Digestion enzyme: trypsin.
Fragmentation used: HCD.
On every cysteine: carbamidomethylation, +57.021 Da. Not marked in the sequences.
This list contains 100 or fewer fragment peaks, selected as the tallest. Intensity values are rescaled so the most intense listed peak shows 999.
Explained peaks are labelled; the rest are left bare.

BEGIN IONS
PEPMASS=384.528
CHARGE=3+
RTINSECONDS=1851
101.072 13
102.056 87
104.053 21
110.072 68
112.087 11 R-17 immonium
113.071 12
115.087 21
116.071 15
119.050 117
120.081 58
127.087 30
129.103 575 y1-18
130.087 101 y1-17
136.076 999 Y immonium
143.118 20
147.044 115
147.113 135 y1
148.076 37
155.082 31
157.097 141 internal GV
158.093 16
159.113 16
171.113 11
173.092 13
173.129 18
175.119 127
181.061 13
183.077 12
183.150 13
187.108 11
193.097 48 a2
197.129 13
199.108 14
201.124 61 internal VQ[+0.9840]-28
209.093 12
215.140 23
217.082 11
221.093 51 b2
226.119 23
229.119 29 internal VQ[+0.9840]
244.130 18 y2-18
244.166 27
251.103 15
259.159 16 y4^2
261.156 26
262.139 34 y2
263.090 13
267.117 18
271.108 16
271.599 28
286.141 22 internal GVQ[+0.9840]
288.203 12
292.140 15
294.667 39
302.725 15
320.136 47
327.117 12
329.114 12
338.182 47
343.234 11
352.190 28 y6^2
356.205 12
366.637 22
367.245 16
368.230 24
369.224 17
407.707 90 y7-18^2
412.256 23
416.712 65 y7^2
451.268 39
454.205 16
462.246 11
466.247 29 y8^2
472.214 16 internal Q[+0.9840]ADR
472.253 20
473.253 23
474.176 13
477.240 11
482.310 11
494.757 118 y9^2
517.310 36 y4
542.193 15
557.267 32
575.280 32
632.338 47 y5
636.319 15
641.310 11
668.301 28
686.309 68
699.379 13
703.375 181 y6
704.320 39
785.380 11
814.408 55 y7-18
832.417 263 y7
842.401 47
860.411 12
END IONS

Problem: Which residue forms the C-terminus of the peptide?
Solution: K = lysine.

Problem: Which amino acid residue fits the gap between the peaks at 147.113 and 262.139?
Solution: A gap of 115.026 fits aspartate (D), residue mass 115.027.

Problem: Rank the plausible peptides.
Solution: YGVQ[+0.9840]ADRVDK (confident, 99%)

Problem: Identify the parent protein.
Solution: Src substrate cortactin (CTTN, Q14247), residues 162 to 171.